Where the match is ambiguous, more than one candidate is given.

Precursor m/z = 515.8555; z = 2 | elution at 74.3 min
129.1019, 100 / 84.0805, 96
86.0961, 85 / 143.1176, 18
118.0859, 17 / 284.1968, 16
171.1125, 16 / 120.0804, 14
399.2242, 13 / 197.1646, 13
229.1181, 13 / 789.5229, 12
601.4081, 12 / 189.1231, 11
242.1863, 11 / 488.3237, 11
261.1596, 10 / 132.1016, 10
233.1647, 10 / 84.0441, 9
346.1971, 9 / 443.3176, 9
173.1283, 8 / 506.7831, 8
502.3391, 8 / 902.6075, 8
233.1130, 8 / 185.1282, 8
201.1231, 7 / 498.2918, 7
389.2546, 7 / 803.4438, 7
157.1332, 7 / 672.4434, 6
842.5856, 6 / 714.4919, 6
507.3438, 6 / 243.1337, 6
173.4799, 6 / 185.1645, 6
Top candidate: KLFLKVLAV (0.98)
PTMs: none
Formula: C52H91N11O10
Calculated monoisotopic mass: 1029.6950 Da
Matched intensity: 51%
Backbone bonds with an ion: 6 of 8
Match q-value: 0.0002
Source protein: Cytochrome P450 26B1 (CYP26B1, Q9NR63)
Protein's organism: Homo sapiens
Order not fixed by the main ion series: K5-L7
Peak identities:
129.1019, 100 ? / 84.0805, 96 K-NH3 immonium
86.0961, 85 L/I immonium / 143.1176, 18 ?
118.0859, 17 y1 / 284.1968, 16 y3-H2O
171.1125, 16 y2-H2O / 120.0804, 14 F immonium
399.2242, 13 ? / 197.1646, 13 ?
229.1181, 13 ? / 789.5229, 12 y7
601.4081, 12 ? / 189.1231, 11 y2
242.1863, 11 b2 / 488.3237, 11 int FLKV
261.1596, 10 ? / 132.1016, 10 ?
233.1647, 10 ? / 84.0441, 9 ?
346.1971, 9 ? / 443.3176, 9 ?
173.1283, 8 ? / 506.7831, 8 ?
502.3391, 8 b4 / 902.6075, 8 y8
233.1130, 8 ? / 185.1282, 8 ?
201.1231, 7 ? / 498.2918, 7 ?
389.2546, 7 b3 / 803.4438, 7 ?
157.1332, 7 ? / 672.4434, 6 ?
842.5856, 6 b7 / 714.4919, 6 ?
507.3438, 6 p-NH3 2+ / 243.1337, 6 ?
173.4799, 6 ? / 185.1645, 6 ?

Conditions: In terms of species, the sample is from Homo sapiens. The sample: run type: fraction series; strain: SK-N-MC expressing HLA-A*02:01; material: cells; health: Ewing sarcoma; treatment: interferon gamma; dose: 100 IU/mL; time: 24 h; extract: HLA class I peptides (bb7.2 immunoprecipitation); fraction: 1. The analysis was done without digesting the sample with a protease. Note that the data were acquired on Orbitrap Fusion with HCD fragmentation.